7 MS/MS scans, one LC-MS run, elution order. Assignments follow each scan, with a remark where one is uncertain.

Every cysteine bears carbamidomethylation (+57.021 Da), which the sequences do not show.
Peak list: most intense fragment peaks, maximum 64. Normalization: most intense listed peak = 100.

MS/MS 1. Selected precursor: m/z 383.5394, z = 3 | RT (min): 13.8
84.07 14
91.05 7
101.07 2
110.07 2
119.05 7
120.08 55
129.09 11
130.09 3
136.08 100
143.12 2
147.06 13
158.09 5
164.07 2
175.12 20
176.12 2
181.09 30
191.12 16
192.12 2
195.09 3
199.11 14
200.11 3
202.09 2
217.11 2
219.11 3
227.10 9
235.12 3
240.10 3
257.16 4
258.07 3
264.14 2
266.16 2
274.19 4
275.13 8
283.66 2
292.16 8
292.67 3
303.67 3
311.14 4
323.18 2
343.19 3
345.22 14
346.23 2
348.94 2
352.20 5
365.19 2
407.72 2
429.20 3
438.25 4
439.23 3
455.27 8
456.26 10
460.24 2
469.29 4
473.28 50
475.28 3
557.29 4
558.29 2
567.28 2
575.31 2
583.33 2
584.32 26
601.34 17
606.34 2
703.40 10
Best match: FAPEPHGHKK selected as M+1 [0.45]
Fragment assignments: 120.08 immonium F, 191.12 a2+, 703.40 y6+, 352.20 y6++, 469.29 y4+, 219.11 b2+, 303.67 y5++, 130.09 y1-NH3+, 110.07 immonium H, 606.34 y5+, 407.72 y7-H2O++

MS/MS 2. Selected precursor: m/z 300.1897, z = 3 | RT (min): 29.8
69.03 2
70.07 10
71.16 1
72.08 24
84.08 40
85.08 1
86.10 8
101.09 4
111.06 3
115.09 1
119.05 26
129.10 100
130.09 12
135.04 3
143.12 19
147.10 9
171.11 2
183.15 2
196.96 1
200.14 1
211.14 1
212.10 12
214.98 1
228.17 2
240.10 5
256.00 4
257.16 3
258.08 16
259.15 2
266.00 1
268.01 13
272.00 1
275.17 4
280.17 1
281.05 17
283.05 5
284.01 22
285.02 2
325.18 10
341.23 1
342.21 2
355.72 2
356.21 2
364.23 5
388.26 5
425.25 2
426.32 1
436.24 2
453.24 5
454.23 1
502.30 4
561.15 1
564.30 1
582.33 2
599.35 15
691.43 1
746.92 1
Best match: AVKPNLQK selected as M+1 [0.90]
Fragment assignments: 72.08 immonium V, 143.12 a2+, 599.35 y5+, 325.18 int PNL, 70.07 immonium P, 86.10 immonium L/I, 453.24 int PNLQ, 388.26 y3+, 364.23 y6++, 502.30 y4+, 275.17 y2+, 257.16 y2-H2O+, 355.72 y6-NH3++, 171.11 b2+, 582.33 y5-NH3+

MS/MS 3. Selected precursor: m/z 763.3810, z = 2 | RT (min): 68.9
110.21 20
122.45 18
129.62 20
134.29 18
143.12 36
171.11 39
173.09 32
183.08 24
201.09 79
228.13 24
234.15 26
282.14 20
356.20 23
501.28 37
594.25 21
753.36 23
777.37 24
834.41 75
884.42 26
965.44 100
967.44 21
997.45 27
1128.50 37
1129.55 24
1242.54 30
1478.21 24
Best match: AVLNYMGFEAGPTR [0.90]
Fragment assignments: 965.44 y9+, 201.09 int EA, 834.41 y8+, 171.11 b2+, 1128.50 y10+, 501.28 y5+, 143.12 a2+, 173.09 int EA-CO, 1242.54 y11+, 228.13 int LN

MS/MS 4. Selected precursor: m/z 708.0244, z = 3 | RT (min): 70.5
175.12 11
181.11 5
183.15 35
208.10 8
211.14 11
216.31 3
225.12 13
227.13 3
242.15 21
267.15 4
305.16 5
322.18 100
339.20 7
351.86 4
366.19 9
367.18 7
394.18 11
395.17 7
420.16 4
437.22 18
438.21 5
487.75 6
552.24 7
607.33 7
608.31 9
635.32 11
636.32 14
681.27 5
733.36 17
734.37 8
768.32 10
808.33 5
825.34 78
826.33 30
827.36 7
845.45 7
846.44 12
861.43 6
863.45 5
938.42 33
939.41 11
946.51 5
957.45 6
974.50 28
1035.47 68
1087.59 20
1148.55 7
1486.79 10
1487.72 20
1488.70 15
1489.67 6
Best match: LQAN(+0.98)AHPIQLPIGSEDDFR [0.90]
Fragment assignments: 322.18 y2+, 825.34 y7+, 1035.47 y9+, 183.15 int PI-CO, 938.42 y8+, 974.50 b9+, 242.15 b2+, 1087.59 b10+, 437.22 y3+, 733.36 b7+, 636.32 b6+, 225.12 b2-NH3+, 846.44 b8+, 211.14 int PI, 175.12 y1+, 768.32 y6+, 608.31 a6+, 552.24 y4+, 339.20 int PIQ, 1148.55 y10+, 395.17 int AN(+0.98)AH, 487.75 b9++, 946.51 a9+, 681.27 y5+, 305.16 y2-NH3+

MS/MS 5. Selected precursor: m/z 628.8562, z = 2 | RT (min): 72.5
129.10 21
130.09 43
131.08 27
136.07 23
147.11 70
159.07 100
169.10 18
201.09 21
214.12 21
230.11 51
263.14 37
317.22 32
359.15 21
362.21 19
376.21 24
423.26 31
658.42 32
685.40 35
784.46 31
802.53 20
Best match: TGAELVYVYLK selected as M+1 [0.99]
Fragment assignments: 159.07 b2+, 147.11 y1+, 230.11 b3+, 130.09 y1-NH3+, 263.14 int VY, 685.40 y5+, 784.46 y6+, 423.26 y3+, 131.08 a2+, 136.07 immonium Y, 201.09 int AE, 359.15 b4+, 129.10 y1-H2O+, 362.21 int VYV

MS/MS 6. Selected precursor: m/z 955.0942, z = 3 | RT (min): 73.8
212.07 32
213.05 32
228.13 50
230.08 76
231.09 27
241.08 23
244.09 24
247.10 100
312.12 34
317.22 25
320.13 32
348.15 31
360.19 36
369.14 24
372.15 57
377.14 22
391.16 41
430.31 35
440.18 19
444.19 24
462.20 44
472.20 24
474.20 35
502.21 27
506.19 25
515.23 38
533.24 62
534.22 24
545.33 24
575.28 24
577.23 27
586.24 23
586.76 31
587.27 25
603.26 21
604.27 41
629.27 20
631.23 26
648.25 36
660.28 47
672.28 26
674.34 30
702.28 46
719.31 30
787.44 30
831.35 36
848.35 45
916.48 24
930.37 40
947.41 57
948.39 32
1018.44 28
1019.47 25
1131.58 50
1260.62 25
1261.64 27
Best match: EEAGADDLETEQDQAESQELEDLGLK selected as M+1 [0.55]
Fragment assignments: 1131.58 y10+, 930.37 b9+, 430.31 y4+, 312.12 b3-H2O+, 1260.62 y11+, 317.22 y3+, 369.14 b4-H2O+, 545.33 y5+, 241.08 b2-H2O+, 440.18 b5-H2O+

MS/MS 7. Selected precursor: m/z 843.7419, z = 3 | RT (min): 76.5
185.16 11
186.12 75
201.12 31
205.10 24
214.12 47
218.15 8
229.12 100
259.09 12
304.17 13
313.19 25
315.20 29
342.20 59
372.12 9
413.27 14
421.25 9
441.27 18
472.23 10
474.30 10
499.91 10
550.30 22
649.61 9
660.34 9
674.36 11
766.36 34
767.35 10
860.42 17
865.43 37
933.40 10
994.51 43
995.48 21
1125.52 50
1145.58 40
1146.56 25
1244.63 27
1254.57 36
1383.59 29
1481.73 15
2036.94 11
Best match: NVVEWGIANPHEAVM(+15.99)MASFNPAK selected as M+1 [0.55]
Fragment assignments: 186.12 a2+, 214.12 b2+, 865.43 y8+, 201.12 y2-NH3+, 315.20 y3+, 313.19 b3+, 1481.73 y14-CH4SO+, 218.15 y2+

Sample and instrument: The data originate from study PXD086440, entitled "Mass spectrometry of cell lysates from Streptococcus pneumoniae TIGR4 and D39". Organisms in this study: Streptococcus pneumoniae TIGR4 and Streptococcus pneumoniae D39. Experimental condition: strain: D39; genotype: wild type; material: cell lysate; extract: size-exclusion fractions 4-5, >10 kDa, SDS-PAGE band. The sample was digested using trypsin. Data acquired on Q Exactive HF.